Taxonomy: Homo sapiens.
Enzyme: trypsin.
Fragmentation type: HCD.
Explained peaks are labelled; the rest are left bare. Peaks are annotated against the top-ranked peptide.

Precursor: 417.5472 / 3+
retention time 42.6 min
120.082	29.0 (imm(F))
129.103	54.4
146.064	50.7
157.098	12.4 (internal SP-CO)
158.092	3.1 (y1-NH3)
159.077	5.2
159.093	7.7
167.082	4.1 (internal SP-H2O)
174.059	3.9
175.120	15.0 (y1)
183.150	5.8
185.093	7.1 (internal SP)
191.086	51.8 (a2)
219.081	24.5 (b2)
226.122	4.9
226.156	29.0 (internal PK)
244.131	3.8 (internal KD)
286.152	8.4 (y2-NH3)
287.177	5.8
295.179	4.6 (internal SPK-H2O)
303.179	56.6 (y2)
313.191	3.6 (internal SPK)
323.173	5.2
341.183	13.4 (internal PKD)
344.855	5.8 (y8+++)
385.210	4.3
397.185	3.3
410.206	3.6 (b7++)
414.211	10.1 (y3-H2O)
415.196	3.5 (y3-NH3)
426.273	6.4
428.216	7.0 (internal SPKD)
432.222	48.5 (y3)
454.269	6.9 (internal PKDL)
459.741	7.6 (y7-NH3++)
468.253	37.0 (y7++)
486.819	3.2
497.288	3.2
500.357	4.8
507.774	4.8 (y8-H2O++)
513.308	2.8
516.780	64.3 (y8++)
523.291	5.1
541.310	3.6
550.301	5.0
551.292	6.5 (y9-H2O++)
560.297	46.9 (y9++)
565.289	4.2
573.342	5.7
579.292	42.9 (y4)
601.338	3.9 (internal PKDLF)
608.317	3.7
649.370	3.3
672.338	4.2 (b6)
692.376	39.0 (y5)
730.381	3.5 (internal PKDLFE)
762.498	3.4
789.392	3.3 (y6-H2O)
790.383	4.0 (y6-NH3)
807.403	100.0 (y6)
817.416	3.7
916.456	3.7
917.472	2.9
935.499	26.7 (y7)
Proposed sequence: MSPKDLFEQR (confidence 99%)
Intensity explained: 78% | Bond coverage: 9 of 9 | From protein: Epidermal growth factor receptor kinase substrate 8-like protein 2 (EPS8L2, Q9H6S3)